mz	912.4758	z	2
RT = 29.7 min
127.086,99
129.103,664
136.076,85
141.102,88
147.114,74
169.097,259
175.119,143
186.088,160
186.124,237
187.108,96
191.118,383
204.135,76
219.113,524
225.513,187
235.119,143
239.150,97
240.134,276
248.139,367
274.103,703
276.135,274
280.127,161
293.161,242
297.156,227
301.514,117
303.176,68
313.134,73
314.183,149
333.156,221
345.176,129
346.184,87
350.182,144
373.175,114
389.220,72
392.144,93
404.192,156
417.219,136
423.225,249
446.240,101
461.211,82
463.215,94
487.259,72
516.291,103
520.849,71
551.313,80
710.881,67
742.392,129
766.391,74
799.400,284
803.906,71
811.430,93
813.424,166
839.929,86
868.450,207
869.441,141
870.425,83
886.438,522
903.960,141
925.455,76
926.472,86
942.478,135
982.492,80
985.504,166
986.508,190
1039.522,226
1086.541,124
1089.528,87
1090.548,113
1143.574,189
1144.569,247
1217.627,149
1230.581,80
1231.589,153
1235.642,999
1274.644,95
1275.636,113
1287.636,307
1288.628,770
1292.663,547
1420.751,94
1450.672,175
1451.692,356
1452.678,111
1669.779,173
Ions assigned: no assignments
Peptide candidates: no confident match
Precursor neutral mass: 1822.937 Da

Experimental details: Derived from Streptomyces peucetius subsp. caesius. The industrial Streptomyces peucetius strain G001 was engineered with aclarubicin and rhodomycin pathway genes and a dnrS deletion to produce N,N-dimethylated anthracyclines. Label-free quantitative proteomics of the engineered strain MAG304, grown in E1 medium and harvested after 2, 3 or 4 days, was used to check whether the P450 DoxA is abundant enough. The peptides result from digestion with trypsin. Fragmentation by HCD; spectra measured on Q Exactive HF.